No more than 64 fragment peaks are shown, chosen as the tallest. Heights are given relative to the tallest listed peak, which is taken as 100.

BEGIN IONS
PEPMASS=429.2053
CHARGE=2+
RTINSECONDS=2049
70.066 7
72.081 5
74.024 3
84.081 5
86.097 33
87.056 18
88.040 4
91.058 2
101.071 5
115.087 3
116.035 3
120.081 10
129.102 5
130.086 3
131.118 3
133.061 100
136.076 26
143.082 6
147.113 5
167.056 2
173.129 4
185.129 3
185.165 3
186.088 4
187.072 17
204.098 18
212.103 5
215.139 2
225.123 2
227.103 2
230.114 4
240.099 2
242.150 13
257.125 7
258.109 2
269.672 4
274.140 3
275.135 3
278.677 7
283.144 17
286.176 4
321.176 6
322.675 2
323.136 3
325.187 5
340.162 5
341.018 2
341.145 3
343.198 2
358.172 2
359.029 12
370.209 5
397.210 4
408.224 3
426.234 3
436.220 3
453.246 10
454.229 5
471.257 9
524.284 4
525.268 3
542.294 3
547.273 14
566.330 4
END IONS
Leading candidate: YFPESSK - 80%
Measured neutral mass: 856.396 Da
Peak identities: 70.066 = immonium P | 84.081 = immonium K-NH3 | 120.081 = immonium F | 129.102 = y1-H2O+ | 130.086 = y1-NH3+ | 136.076 = immonium Y | 147.113 = y1+ | 274.140 = y5++ | 283.144 = a2+ | 321.176 = y3+ | 547.273 = y5+

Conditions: The biological source of the sample is Segatella baroniae B14. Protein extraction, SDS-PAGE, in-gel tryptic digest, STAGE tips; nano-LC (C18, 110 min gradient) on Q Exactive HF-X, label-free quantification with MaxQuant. Recorded for this sample: strain: B14; material: cells; medium: M2-B. The protease used was trypsin. Peptides were fragmented with HCD.